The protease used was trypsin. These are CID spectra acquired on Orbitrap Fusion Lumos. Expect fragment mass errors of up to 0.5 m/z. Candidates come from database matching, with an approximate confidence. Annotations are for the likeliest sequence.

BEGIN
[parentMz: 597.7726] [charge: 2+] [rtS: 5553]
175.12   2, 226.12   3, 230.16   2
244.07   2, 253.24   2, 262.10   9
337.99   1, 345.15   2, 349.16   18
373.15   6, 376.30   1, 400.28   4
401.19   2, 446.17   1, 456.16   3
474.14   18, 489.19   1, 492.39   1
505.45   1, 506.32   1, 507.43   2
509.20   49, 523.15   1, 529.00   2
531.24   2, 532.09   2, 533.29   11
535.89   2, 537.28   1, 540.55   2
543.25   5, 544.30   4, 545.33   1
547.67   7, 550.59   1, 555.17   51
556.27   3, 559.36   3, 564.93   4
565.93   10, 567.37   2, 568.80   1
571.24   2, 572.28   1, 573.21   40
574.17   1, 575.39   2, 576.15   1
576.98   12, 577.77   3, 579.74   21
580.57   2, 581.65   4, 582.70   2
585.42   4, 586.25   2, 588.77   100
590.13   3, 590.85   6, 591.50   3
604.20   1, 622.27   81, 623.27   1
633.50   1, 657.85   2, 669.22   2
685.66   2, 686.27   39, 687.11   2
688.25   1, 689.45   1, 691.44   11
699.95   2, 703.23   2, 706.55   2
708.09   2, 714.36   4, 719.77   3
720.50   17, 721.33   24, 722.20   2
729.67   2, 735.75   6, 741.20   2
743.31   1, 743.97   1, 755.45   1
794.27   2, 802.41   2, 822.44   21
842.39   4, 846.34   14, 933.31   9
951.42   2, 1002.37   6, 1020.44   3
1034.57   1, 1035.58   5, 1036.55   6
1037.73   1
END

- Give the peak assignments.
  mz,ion
175.12,y1
262.10,y2
349.16,y3
509.20,y4
622.27,y5
721.33,y6
822.44,y7
533.29,y9++
373.15,b3
474.14,b4
573.21,b5
686.27,b6
846.34,b7
933.31,b8
1020.44,b9
703.23,y6-H2O
226.12,b2-H2O
456.16,b4-H2O
555.17,b5-H2O
1002.37,b9-H2O
345.15,a3
588.77,parent-H2O++
574.17,b5 13C
623.27,y5 13C
687.11,b6 13C
722.20,y6 13C

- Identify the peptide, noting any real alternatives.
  {"[Acetyl]-SNETVIC[Carbamidomethyl]SSR": "99%"}